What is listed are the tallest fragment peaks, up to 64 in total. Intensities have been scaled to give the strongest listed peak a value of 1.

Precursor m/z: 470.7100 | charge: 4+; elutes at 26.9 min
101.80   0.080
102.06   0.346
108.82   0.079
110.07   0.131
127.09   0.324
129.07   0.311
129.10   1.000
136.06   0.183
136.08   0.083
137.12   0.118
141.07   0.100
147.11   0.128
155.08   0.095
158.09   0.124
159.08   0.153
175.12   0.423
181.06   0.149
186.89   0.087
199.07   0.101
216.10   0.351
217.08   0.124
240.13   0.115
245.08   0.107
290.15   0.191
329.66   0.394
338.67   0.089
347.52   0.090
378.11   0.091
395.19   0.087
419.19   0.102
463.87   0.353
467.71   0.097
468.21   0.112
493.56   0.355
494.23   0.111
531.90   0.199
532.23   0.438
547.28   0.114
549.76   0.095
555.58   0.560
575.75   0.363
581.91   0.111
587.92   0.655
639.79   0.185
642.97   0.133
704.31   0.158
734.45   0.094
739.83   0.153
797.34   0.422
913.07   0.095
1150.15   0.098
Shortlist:
1. TNAN(+0.98)AEKTDEEEKEDR - moderate, 75%
2. TN(+0.98)ANAEKTDEEEKEDR - very low, 20%
From protein: ATP-dependent RNA helicase DDX19B (DDX19B, Q9UMR2)
Location: 41-56
Fragment matches under the best match: y1 at 175.12, y2 at 290.15, y3 at 419.19, y4 at 547.28, y7^2 at 467.71, y9^2 at 575.75, y10^2 at 639.79, y11^2 at 704.31, y12^2 at 739.83, y12^3 at 493.56, y13^2 at 797.34, y13^3 at 531.90, y14^3 at 555.58, b2 at 216.10, y1-NH3 at 158.09, y5-H2O^2 at 329.66, b2-NH3 at 199.07, internal-TD at 217.08, internal-DE at 245.08, Imm-E at 102.06, y7^2 M+1 at 468.21

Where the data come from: The sample was sourced from Homo sapiens. Conditions of this sample: material: prostate tissue, formalin-fixed paraffin-embedded; method: Super-SILAC spike-in standard, SAX fractionation, Q Exactive; extract: whole cell protein extract, FASP digest. The proteins were cleaved with trypsin. Fragmentation technique: HCD.